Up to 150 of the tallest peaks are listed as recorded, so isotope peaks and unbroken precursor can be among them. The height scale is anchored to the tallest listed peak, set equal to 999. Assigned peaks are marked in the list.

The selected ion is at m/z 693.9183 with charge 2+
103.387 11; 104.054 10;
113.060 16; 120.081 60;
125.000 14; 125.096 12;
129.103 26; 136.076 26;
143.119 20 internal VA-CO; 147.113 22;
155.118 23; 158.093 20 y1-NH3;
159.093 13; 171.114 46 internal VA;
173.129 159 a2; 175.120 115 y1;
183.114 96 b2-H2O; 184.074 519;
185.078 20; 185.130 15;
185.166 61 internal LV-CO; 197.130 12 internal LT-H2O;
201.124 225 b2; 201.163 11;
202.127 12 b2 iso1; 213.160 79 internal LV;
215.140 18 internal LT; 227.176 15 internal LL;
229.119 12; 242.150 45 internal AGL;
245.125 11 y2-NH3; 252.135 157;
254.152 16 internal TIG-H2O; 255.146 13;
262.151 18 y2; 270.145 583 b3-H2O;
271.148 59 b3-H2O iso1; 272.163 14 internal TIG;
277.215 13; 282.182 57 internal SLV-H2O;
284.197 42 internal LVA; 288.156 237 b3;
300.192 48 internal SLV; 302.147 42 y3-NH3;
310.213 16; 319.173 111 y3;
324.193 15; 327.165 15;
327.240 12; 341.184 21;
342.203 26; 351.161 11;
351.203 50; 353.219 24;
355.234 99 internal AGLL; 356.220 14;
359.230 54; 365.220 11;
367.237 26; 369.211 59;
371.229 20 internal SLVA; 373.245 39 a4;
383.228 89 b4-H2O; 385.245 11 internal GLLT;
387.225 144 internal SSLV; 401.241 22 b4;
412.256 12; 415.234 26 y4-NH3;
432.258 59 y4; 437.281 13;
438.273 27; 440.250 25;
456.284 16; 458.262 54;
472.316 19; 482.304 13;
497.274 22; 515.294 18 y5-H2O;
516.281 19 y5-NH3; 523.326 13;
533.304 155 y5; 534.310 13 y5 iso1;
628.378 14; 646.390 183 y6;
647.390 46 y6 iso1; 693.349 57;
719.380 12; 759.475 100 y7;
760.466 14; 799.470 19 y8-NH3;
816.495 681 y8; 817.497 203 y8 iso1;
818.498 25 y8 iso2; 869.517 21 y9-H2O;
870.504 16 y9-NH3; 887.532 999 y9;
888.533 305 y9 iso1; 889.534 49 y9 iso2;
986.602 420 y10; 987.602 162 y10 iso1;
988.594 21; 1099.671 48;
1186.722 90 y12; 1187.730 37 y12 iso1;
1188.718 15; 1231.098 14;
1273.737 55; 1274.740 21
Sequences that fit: {"ISSLVAGLLTIGSR": 0.99}
Calculated monoisotopic mass: 1385.8242 Da
Mass error: -1.6 ppm
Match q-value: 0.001
Protein's organism: Neurospora crassa
Cleavage: one end was not made by the enzyme

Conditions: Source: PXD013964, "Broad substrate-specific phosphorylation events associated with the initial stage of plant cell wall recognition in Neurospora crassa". The biological material was derived from Neurospora crassa. Experimental condition: strain: FGSC 2489; genotype: wild type; medium: Vogel's salts, pre-grown on 2% sucrose; treatment: D-xylose; dose: 2 mM; time: 2 minute. The digesting enzyme was trypsin. Data were collected on Q Exactive.